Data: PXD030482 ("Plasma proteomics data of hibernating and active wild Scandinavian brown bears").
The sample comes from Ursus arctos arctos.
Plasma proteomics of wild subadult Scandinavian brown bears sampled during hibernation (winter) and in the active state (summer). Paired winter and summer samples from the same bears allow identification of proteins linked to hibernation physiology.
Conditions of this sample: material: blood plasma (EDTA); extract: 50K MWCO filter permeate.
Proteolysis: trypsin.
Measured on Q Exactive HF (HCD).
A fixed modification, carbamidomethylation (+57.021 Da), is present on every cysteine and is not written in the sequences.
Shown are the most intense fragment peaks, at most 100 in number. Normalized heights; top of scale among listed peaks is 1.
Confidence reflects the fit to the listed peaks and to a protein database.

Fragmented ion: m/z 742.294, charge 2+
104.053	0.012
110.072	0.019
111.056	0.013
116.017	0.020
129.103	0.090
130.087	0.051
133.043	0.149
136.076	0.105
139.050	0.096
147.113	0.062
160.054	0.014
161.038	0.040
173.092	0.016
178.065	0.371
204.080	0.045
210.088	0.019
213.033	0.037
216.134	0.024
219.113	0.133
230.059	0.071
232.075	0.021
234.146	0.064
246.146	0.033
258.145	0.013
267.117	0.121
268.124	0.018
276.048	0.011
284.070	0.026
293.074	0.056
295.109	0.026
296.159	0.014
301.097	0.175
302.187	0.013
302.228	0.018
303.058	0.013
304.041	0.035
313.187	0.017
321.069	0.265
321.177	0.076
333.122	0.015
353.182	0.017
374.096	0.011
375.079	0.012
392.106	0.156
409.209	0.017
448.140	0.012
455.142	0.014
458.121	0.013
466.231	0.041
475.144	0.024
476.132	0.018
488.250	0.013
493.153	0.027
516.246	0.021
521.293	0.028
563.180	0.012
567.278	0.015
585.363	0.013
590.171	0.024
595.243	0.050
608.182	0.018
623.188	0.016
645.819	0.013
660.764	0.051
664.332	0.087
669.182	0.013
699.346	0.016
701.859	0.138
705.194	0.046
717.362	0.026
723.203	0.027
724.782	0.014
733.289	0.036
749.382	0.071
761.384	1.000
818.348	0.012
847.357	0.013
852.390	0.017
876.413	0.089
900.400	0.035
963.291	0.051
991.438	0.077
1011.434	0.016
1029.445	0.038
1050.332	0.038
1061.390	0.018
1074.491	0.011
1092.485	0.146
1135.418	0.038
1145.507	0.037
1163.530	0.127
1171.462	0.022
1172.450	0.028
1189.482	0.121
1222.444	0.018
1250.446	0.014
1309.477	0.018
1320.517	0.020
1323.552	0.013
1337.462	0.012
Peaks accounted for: 147.113: y1 +K, 234.146: y2 +S, 321.177: y3 +S, 521.293: y5 +SI, 900.400: y8 +NQD[Cation:Na], 1029.445: y9 +E, 1189.482: y10 +C, 595.243: y10++, 1320.517: y11 +M, 660.764: y11++, 295.109: b2 +YM, 455.142: b3 +C, 963.291: b7, 1050.332: b8 +S, 1250.446: b10 +IS, 1337.462: b11 +S, 129.103: y1-H2O, 130.087: y1-NH3, 216.134: y2-H2O, 1011.434: y9-H2O, 1171.462: y10-H2O, 1172.450: y10-NH3, 267.117: a2, 1222.444: a10, 1309.477: a11, 733.289: p-H2O++, 104.053: immonium M, 133.043: immonium C(cam), 136.076: immonium Y
Sequences that fit:
#1 YMCENQDSISSK + a sodium ion in place of a proton (+21.982 Da) (site open) [90%]